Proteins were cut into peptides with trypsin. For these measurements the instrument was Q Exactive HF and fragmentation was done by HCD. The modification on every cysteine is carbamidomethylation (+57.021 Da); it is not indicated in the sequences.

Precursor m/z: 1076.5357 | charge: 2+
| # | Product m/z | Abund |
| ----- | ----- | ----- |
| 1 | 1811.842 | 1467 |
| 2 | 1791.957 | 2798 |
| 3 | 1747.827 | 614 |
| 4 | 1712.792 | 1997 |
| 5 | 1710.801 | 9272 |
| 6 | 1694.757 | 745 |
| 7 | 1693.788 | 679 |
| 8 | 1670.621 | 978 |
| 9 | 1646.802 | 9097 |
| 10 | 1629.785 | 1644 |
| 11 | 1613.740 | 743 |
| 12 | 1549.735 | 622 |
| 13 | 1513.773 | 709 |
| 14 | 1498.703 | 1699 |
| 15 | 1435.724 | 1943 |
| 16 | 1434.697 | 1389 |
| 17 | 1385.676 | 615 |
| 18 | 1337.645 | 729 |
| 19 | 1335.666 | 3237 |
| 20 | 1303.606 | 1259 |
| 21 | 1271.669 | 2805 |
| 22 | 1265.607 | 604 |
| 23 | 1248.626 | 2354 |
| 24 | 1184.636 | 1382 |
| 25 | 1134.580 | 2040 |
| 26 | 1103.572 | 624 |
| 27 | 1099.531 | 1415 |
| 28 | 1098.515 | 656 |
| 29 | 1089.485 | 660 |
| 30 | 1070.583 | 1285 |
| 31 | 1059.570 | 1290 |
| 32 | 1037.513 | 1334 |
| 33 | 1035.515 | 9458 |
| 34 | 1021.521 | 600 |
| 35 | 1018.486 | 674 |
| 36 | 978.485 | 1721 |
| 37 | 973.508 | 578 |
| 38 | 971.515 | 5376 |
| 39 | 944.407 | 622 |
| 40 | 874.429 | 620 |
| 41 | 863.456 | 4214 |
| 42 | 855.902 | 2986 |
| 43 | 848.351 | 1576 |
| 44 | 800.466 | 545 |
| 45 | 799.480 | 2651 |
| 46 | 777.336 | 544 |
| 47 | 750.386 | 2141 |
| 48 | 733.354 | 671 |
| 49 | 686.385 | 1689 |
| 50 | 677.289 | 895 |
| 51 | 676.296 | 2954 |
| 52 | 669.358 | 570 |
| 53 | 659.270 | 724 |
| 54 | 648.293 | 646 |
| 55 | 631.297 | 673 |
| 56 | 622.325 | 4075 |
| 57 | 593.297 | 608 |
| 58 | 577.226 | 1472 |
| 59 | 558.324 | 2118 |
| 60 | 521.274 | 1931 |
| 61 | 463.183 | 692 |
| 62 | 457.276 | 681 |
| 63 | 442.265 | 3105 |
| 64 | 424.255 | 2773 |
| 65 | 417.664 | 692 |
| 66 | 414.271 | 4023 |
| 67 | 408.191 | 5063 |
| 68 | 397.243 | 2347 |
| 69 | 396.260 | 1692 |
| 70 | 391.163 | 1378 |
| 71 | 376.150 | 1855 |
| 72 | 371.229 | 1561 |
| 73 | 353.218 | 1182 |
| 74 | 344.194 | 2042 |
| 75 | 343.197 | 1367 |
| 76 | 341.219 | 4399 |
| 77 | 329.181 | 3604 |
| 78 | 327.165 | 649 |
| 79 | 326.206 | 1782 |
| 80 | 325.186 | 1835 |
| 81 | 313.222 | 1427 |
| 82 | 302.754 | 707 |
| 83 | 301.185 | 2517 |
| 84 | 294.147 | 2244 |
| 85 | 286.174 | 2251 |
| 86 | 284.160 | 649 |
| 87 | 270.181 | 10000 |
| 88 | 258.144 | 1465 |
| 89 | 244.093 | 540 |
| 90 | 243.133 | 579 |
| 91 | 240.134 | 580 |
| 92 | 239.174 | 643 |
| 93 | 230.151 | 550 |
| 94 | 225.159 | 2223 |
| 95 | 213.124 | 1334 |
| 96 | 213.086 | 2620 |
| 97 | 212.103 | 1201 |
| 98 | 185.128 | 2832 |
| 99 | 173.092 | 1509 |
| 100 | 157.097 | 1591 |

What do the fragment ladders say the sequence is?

In neutral form, the 2+ precursor at m/z 1076.5357 has a mass of 2151.057 Da.

y ions in order from the C-terminus, measured from water plus a proton (19.018):
y2 294.147: +275.129 = maybe F + Q, or K + M(+15.99); order not shown
y3 408.191: +114.044 = N
y4 521.274: +113.083 = L/I
y5 622.325: +101.051 = T
y6 750.386: +128.061 = Q
y7 863.456: +113.070 = L/I
y8 978.485: +115.029 = D
y9 1035.515: +57.030 = G
y10 1134.580: +99.065 = V
y11 1248.626: +114.046 = N
y12 1335.666: +87.040 = S
y14 1613.740: +278.074 = maybe D + Y, or M + M(+15.99); order not shown
y15 1710.801: +97.061 = P
y16 1811.842: +101.041 = T
Step from the last y ion to MH+: 340.22 = a gap, not read here

Stepping through the b ions from the N-terminus, beginning from a proton (1.007):
b ion 157.097: +156.090 = maybe R, or G + V; order not shown
b ion 270.181: +113.084 = L/I
b ion 341.219: +71.038 = A
b ion 442.265: +101.046 = T
b ion 1018.486: +576.221 = a gap, not read here

Combined: <gap 156.090>LATP<gap 278.074>SNVGDLQTLN<gap 275.129>. These steps give only the mass of each gap. Mass does not tell L from I, so L stands for either.

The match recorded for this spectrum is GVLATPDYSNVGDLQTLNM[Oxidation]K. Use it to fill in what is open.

156.090 Da is GV, whose residues add up to 156.090.
278.074 Da is DY, whose residues add up to 278.090.
275.129 Da is M[Oxidation]K, whose residues add up to 275.130.
The peptide's calculated mass is 2151.052 Da.

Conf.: 0.99
What each peak is:
157.097 → b2
173.092 → internal AT
185.128 → internal LA
213.086 → internal PD
230.151 → y2-CH4SO
270.181 → b3
286.174 → internal LAT
294.147 → y2
313.222 → a4
325.186 → internal LQT-H2O
329.181 → internal TLN
341.219 → b4
343.197 → internal LQT
344.194 → y3-CH4SO
376.150 → internal PDY
391.163 → y3-NH3
408.191 → y3
414.271 → a5
424.255 → b5-H2O
442.265 → b5
457.276 → y4-CH4SO
463.183 → internal PDYS
521.274 → y4
558.324 → y5-CH4SO
577.226 → internal PDYSN
622.325 → y5
676.296 → internal PDYSNV
686.385 → y6-CH4SO
733.354 → y6-NH3
750.386 → y6
855.902 → y15++
863.456 → y7
971.515 → y9-CH4SO
978.485 → y8
1018.486 → b10
1035.515 → y9
1070.583 → y10-CH4SO
1099.531 → b11-H2O
1134.580 → y10
1248.626 → y11
1335.666 → y12
1498.703 → y13
1613.740 → y14
1646.802 → y15-CH4SO
1693.788 → y15-NH3
1710.801 → y15
1811.842 → y16